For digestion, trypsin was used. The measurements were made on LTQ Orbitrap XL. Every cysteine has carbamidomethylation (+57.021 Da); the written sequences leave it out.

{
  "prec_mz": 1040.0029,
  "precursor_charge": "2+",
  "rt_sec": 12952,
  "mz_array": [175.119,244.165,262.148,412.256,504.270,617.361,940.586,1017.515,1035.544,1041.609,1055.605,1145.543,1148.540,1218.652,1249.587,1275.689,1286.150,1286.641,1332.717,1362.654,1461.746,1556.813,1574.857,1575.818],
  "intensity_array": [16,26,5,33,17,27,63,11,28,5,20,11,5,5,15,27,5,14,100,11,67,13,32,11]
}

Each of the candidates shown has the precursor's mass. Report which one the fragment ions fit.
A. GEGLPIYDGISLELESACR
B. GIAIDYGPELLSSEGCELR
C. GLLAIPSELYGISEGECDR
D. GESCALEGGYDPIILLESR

Option D: GESCALEGGYDPIILLESR. The b and y ions that match come to 1 for A, 1 for B, 1 for C and 11 for D.

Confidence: 99%
Labelled peaks: 175.12 = y1 +R | 262.15 = y2 +S | 504.27 = y4 +LE | 617.36 = y5 +L | 940.59 = y8 +PII | 1055.61 = y9 +D | 1218.65 = y10 +Y | 1275.69 = y11 +G | 1332.72 = y12 +G | 1461.75 = y13 +E | 1574.86 = y14 +L | 1556.81 = y14-H2O